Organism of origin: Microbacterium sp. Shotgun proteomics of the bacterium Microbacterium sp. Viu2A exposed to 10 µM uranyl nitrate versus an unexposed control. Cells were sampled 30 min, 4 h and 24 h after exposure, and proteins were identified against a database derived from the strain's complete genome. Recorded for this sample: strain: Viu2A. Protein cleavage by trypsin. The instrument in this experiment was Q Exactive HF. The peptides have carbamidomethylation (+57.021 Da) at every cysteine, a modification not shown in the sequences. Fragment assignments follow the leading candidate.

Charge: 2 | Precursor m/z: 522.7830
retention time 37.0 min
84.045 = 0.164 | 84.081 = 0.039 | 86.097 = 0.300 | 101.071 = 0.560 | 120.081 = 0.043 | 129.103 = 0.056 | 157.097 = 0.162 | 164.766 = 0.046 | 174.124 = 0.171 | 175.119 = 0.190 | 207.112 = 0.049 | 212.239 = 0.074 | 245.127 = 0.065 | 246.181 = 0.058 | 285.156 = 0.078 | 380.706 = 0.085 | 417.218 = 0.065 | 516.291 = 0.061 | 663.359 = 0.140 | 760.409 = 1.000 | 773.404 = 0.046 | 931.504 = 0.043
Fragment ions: 84.045 imm. Q-NH3, 101.071 imm. Q, 120.081 imm. F, 129.103 a2, 157.097 b2, 175.119 y1, 245.127 int. PF, 285.156 b3, 380.706 y6(2+), 417.218 y3, 516.291 y4, 663.359 y5, 760.409 y6
Possible identities:
- VGQPFVNQR 0.99
Modifications: none; Formula: C46H73N15O13; Error: +0.2 ppm; Explained intensity: 76%; Cleavages seen: 6 of 8; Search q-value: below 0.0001